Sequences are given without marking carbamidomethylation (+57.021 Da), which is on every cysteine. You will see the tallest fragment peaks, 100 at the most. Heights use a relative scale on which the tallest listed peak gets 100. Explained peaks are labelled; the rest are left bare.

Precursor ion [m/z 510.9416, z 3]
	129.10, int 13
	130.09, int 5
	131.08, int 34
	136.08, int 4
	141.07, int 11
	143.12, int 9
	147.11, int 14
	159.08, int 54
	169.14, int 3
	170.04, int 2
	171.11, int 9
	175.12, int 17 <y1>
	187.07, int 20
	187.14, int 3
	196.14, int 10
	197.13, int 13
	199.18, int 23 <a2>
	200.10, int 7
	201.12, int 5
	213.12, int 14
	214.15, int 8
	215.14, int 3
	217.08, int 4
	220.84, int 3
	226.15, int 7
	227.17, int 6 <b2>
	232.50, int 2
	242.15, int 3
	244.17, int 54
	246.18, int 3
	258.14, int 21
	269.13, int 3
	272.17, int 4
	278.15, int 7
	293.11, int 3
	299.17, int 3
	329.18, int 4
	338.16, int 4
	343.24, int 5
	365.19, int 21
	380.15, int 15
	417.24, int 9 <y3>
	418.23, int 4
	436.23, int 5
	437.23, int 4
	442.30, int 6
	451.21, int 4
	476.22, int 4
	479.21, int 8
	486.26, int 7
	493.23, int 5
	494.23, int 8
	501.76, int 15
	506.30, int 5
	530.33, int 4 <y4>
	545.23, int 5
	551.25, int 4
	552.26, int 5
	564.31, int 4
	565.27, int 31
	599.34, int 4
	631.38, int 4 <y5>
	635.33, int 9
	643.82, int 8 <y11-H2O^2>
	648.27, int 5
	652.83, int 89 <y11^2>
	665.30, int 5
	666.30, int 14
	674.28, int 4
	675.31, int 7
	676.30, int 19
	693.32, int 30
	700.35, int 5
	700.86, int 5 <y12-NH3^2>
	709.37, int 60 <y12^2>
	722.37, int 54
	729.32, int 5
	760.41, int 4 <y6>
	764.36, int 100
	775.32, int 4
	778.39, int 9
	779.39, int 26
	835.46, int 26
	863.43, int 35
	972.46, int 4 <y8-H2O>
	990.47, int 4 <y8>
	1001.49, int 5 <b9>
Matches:
- ILGTRDDETIIER [0.99]
Cleavages seen: 8 of 12
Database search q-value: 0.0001
From protein: U3 small nucleolar RNA-associated protein 20 (UTP20, P35194)
Observed mass: 1529.803 Da
Another precursor seems to contribute: QILNDFNR (2+, m/z 510.27): 242.15 = b2, 436.23 = y3, 551.25 = y4, 665.30 = y5, 778.39 = y6

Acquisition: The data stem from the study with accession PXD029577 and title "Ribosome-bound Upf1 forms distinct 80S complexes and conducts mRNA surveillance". Sample: Saccharomyces cerevisiae. Sample details: method: Orbitrap Fusion Lumos, C-terminal FLAG tag dataset. Digest: trypsin.